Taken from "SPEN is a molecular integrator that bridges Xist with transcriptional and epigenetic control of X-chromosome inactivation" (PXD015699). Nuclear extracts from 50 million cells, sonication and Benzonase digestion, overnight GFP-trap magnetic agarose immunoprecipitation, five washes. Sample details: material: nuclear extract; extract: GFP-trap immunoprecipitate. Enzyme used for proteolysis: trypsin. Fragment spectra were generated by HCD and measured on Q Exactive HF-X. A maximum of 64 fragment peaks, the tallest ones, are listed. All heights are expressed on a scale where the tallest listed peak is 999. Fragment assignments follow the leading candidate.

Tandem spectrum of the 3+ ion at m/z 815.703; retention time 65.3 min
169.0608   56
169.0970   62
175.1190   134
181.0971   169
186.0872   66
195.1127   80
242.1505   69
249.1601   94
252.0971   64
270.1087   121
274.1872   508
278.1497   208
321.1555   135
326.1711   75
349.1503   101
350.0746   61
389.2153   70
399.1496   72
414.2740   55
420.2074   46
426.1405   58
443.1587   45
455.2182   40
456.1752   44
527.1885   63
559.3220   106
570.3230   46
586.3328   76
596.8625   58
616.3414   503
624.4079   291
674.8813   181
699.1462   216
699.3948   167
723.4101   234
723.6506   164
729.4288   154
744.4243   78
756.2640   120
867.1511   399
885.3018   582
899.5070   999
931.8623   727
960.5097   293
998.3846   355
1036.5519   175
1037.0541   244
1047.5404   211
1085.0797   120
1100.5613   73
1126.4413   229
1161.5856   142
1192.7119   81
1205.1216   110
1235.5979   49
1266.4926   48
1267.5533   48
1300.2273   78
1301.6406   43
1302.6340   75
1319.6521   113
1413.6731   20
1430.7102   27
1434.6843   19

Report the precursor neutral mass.
Using (m/z − 1.00728) × 3, the mass is 2444.087 Da.

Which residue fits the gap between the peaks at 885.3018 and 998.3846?
With a residue mass of 113.0841, leucine or isoleucine (L/I) matches the gap of 113.0828.

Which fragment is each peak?
175.1190 y1, 195.1127 y3 2+, 274.1872 y2, 389.2153 y3, 426.1405 b3, 443.1587 b7 2+, 527.1885 b4, 559.3220 y5, 616.3414 y6, 729.4288 y7, 756.2640 b6, 885.3018 b7, 960.5097 y10, 998.3846 b8, 1047.5404 y11, 1126.4413 b9, 1161.5856 y12, 1266.4926 b11-H2O, 1301.6406 y14-H2O, 1302.6340 y14-NH3, 1319.6521 y14, 1430.7102 y15-NH3

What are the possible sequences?
#1 (+42.01)-MDHTDNELQGTNSSGSLGGLDVR (confidence 99%)

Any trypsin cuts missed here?
The peptide contains none.